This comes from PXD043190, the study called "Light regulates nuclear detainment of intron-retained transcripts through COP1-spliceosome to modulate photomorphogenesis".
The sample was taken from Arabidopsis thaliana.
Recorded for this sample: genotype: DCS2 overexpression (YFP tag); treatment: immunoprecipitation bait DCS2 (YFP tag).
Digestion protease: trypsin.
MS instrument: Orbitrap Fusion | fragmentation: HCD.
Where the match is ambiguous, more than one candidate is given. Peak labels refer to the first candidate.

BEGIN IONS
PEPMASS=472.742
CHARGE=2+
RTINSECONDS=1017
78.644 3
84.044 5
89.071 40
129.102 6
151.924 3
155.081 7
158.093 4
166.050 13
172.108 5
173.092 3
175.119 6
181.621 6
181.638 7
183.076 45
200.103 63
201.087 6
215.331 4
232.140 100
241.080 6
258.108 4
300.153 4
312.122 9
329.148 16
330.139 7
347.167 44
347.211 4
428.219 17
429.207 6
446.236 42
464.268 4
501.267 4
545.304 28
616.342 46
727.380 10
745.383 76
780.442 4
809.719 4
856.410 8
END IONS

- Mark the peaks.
  84.04 is immonium E-H2O; 158.09 is y1-NH3; 172.11 is a2; 175.12 is y1; 183.08 is b2-NH3; 200.10 is b2; 258.11 is internal-QE; 300.15 is internal-EVA; 312.12 is b3-NH3; 329.15 is b3; 428.22 is b4; 429.21 is y4-NH3; 446.24 is y4; 616.34 is y6; 727.38 is y7-H2O; 745.38 is y7; 856.41 is y8-NH3

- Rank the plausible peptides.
  AQEVAGDVR
Match probability: 99%